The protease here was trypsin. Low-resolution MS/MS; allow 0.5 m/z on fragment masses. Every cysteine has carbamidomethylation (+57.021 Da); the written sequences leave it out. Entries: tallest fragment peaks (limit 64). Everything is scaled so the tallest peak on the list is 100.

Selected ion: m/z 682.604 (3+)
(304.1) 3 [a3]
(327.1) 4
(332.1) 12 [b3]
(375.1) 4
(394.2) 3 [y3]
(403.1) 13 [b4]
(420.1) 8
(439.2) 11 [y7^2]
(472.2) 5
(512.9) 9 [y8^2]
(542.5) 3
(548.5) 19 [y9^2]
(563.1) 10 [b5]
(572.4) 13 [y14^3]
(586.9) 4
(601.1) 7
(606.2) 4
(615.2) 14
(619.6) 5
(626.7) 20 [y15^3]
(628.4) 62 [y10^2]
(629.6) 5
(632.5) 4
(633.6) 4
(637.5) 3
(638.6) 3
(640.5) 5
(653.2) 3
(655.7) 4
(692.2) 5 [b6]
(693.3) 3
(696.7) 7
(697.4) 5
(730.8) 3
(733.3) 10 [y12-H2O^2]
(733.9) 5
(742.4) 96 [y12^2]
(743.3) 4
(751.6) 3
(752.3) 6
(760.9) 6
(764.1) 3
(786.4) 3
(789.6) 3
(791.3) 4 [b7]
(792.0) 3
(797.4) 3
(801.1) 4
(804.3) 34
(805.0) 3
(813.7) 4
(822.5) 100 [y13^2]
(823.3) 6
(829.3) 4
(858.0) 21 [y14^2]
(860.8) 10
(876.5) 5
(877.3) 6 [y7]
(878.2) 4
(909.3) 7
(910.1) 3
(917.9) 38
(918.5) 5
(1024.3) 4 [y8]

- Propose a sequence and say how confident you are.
  (pyro)-QGYACEVCAFSCHVSCK
Confidence: 99%

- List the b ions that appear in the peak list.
  b3, b4, b5, b6 and b7.

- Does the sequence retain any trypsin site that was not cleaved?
  Missed sites: 0.

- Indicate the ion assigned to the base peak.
  m/z: 822.5 | Ion: y13^2 | Description: the last 13 residues (CEVCAFSCHVSCK), charge 2+

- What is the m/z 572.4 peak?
  m/z 572.4: y14^3, the last 14 residues (ACEVCAFSCHVSCK), charge 3+.